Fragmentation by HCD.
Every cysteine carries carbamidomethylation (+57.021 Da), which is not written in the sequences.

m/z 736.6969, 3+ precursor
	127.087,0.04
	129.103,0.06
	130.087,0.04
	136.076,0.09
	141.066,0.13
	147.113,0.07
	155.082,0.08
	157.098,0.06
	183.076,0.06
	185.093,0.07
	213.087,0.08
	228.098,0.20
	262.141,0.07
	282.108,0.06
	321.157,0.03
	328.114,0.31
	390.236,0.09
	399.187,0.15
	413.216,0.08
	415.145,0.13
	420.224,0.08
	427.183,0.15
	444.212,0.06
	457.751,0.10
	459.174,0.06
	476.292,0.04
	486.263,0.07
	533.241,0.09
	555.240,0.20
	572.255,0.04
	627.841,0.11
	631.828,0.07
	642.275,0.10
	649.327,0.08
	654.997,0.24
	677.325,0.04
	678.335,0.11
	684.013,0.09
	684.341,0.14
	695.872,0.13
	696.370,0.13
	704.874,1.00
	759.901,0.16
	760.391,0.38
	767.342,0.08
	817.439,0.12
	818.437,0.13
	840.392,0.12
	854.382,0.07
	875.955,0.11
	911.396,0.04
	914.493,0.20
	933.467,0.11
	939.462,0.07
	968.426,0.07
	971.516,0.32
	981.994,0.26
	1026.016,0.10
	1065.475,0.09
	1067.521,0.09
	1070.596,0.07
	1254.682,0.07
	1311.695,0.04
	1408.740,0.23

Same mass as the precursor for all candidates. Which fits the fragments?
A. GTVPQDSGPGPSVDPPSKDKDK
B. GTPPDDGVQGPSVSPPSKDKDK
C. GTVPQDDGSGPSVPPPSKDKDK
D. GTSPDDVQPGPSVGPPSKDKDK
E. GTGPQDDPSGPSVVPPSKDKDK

D, peptide GTSPDDVQPGPSVGPPSKDKDK. Matched b and y fragment ions: 6 for A, 6 for B, 6 for C, 18 for D and 6 for E.

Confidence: very high
Assignments:
| m/z | ion |
|---|---|
| 127.087 | int. PG-CO |
| 129.103 | y1-H2O |
| 130.087 | y1-NH3 |
| 141.066 | b2-H2O |
| 147.113 | y1 |
| 155.082 | int. PG |
| 157.098 | int. VG |
| 185.093 | int. SP |
| 213.087 | int. PD |
| 228.098 | b3-H2O |
| 262.141 | y2 |
| 328.114 | int. PDD |
| 390.236 | y3 |
| 415.145 | int. SPDD |
| 427.183 | int. PDDV |
| 457.751 | y8(2+) |
| 486.263 | y9(2+) |
| 555.240 | int. PDDVQ |
| 627.841 | y12(2+) |
| 654.997 | y19(3+) |
| 684.013 | y20(3+) |
| 695.872 | y14-H2O(2+) |
| 696.370 | y14-NH3(2+) |
| 704.874 | y14(2+) |
| 759.901 | y15-H2O(2+) |
| 760.391 | y15-NH3(2+) |
| 817.439 | y7 |
| 818.437 | y16(2+) |
| 875.955 | y17(2+) |
| 914.493 | y8 |
| 933.467 | y18(2+) |
| 971.516 | y9 |
| 981.994 | y19(2+) |
| 1067.521 | y21-NH3(2+) |
| 1070.596 | y10 |
| 1254.682 | y12 |
| 1311.695 | y13 |
| 1408.740 | y14 |